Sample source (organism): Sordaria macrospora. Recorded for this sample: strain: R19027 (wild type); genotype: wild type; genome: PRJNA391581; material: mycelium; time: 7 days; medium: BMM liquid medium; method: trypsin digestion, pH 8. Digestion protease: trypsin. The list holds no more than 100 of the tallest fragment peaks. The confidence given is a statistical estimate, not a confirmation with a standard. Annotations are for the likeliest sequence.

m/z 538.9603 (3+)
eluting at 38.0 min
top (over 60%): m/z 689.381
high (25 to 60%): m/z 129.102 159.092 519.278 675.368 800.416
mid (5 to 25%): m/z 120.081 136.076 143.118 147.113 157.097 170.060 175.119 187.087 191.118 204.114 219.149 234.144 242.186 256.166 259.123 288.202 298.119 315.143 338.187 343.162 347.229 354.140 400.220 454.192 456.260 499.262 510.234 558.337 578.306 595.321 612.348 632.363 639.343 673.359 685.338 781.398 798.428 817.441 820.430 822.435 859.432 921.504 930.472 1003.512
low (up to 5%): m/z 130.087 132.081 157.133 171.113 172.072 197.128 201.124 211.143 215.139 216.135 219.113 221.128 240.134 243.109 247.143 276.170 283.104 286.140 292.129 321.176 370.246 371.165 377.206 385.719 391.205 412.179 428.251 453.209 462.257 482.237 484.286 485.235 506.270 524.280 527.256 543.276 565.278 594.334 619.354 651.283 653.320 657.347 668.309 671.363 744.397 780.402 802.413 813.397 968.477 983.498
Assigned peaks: y1-H2O = 129.102, y1-NH3 = 130.087, internal GL-CO = 143.118, y1 = 147.113, immonium W = 159.092, internal GL = 171.113, internal NG = 172.072, internal LS = 201.124, y2-H2O = 216.135, y2 = 234.144, b2 = 242.186, internal QN = 243.109, internal LGD = 286.140, internal WQ = 315.143, internal GLGD = 343.162, y3 = 347.229, b3 = 370.246, internal QNGA = 371.165, b7-NH3^2+ = 391.205, y8-H2O^2+ = 400.220, y4 = 462.257, b4 = 484.286, y5 = 519.278, b5-NH3 = 524.280, b6-H2O = 594.334, b6-NH3 = 595.321, b6 = 612.348, y6 = 632.363, y7 = 689.381, b7-NH3 = 781.398, b7 = 798.428, y8-NH3 = 800.416, y8 = 817.441, b9 = 983.498, y9 = 1003.512
First choice: LKQNGAWQGLGDLSK
Assignment confidence: 0.99
Precursor error: +4.0 ppm | Backbone bonds with an ion: 12 of 14 | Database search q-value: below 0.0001 | Source protein: RNA helicase (SMACR_09221, A0A8S8ZEX8) | Position in protein: 997-1011 | Observed mass: 1613.859 Da | Residues whose order the peaks leave open: L1-K2, G5-A6